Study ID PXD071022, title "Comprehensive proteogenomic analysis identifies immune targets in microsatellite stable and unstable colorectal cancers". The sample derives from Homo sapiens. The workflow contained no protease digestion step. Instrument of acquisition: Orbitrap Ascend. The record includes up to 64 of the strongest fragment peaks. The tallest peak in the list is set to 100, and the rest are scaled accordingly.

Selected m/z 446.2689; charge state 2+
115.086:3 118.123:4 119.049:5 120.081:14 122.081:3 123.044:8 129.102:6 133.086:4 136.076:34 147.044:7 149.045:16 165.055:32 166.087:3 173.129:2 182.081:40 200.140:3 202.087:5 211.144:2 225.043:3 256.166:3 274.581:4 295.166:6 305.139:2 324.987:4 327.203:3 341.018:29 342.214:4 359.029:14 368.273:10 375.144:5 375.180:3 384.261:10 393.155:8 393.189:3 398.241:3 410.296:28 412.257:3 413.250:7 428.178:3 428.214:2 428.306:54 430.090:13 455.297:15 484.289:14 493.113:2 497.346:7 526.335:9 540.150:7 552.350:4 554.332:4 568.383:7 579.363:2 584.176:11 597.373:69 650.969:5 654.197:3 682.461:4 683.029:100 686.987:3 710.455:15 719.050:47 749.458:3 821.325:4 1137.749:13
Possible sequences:
1. AAAKAALIY - near certain, 99%
Modified residues: none
Intensity explained: 28%
Cleavages seen: 6 of 8
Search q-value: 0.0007
Source protein: Zinc finger protein 706 (ZNF706, Q9Y5V0)
Protein positions: 31-39
Observed mass: 890.523 Da
Order not fixed by the main ion series: A3-K4
Marked peaks:
182.081: y1
295.166: y2
749.458: y7
342.214: b4
413.250: b5
484.289: b6
597.373: b7
710.455: b8
579.363: b7-H2O
115.086: a2
682.461: a8
256.166: int(AAL)
384.261: int(KAAL)
136.076: imm(Y)